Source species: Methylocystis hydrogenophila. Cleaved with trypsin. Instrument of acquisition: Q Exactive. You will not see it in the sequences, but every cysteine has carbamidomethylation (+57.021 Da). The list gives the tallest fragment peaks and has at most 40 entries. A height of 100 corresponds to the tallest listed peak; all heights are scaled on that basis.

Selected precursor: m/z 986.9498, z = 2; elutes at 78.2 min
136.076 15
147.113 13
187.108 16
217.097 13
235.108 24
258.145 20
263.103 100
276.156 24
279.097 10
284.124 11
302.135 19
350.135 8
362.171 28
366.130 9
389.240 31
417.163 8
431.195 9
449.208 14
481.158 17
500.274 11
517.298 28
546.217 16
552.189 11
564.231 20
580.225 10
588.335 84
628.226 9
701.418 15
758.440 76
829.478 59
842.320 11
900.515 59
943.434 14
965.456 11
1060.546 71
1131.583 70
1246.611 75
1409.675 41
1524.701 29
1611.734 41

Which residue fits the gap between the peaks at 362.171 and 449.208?
The interval measures 87.037 and matches serine (S), residue mass 87.032.

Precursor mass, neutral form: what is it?
It comes to 1971.885 Da, via (m/z − 1.00728) × 2.

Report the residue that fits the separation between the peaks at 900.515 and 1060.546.
The observed gap, 160.031, agrees with the residue mass of cysteine (C) with carbamidomethylation, 160.031.

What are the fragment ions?
147.113 y1 +K, 276.156 y2 +E, 389.240 y3 +I, 517.298 y4 +Q, 588.335 y5 +A, 701.418 y6 +I, 758.440 y7 +G, 829.478 y8 +A, 900.515 y9 +A, 1060.546 y10 +C, 1131.583 y11 +A, 1246.611 y12 +D, 1409.675 y13 +Y, 1524.701 y14 +D, 1611.734 y15 +S, 263.103 b2 +FD, 362.171 b3 +V, 449.208 b4 +S, 564.231 b5 +D, 842.320 b7 +YD, 258.145 y2-18, 500.274 y4-17, 431.195 b4-18, 546.217 b5-18, 235.108 a2, 187.108 internal-VS, 279.097 internal-DY, 284.124 internal-DVS-18, 302.135 internal-DVS, 350.135 internal-YDA, 366.130 internal-SDY, 417.163 internal-DVSD, 481.158 internal-SDYD, 136.076 Y immonium

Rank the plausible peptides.
FDVSDYDACAAGIAQIEK
Reliability: near certain, 99%

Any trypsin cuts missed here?
No missed sites.

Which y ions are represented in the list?
y1, y2, y3, y4, y5, y6, y7, y8, y9, y10, y11, y12, y13, y14 and y15.

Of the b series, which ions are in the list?
b2, b3, b4, b5 and b7.